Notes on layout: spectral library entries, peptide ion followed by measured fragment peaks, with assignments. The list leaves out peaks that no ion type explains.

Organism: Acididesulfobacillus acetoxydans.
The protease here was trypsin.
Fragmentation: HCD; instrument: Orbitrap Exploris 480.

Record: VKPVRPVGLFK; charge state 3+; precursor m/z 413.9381
- 101.108 | 2 imm. K
- 120.081 | 12 imm. F
- 129.103 | 100 y_1-H2O
- 130.087 | 7 y_1-NH3
- 147.114 | 14 y_1
- 228.172 | 3 b_2
- 276.174 | 1 y_2-H2O
- 294.182 | 8 y_2
- 338.218 | 3 y_9³⁺
- 353.230 | 3 int PVR
- 380.916 | 2 y_10³⁺
- 458.294 | 2 y_8²⁺
- 506.821 | 78 y_9²⁺
- 570.870 | 5 y_10²⁺
- 606.374 | 5 int PVRPVG
- 660.412 | 2 y_6
Posterior probability: 0.99

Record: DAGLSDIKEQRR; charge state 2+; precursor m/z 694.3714
- 159.077 | 3 a_2
- 175.119 | 16 y_1
- 244.094 | 11 b_3
- 329.183 | 3 a_4
- 357.177 | 3 b_4
- 415.256 | 57 y_6²⁺
- 459.279 | 8 y_3
- 516.285 | 4 y_8²⁺
- 571.302 | 3 y_4-NH3
- 601.342 | 5 y_10²⁺
- 627.858 | 3 y_11-H2O²⁺
- 628.345 | 12 y_11-NH3²⁺
- 636.858 | 100 y_11²⁺
- 685.364 | 22 precursor-H2O²⁺
- 685.860 | 77 precursor-NH3²⁺
- 829.510 | 4 y_6
- 929.471 | 5 b_9
- 1014.537 | 8 y_8-NH3
- 1031.562 | 4 y_8
- 1213.630 | 8 b_11
Posterior probability: 0.99